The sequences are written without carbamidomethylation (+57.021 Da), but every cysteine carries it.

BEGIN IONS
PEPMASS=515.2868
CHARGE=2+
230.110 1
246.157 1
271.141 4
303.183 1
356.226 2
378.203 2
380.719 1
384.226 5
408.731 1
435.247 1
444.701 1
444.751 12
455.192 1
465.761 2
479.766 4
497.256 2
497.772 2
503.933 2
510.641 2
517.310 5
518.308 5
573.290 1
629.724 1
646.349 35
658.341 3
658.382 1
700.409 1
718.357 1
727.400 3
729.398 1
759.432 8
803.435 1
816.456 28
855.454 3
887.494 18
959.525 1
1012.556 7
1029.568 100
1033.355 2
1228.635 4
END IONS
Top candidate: AAAGIEK(hib)GAR, fairly high
Formula: C43H76N14O15
Explained intensity: 79%
Backbone bonds with an ion: 9 of 9
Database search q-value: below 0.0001
Protein match: Large ribosomal subunit protein uL11m (Mrpl11, Q9CQF0)
Protein positions: 93-102
Observed mass: 1028.559 Da
Residues the ladder does not order: none
Assignments: 246.157 (y2); 303.183 (y3); 517.310 (y4); 646.349 (y5); 759.432 (y6); 816.456 (y7); 408.731 (y7^2); 887.494 (y8); 479.766 (y9^2); 271.141 (b4); 384.226 (b5); 727.400 (b7); 855.454 (b9); 435.247 (y8-18^2); 356.226 (a5); 1029.568 (precursor)

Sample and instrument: The sample comes from Mus musculus. Experimental condition: material: kidney. Protease: trypsin. Data acquired on timsTOF Pro. These are deconvoluted peaks, so an ion of higher charge, the precursor included, can appear at its 1+ m/z.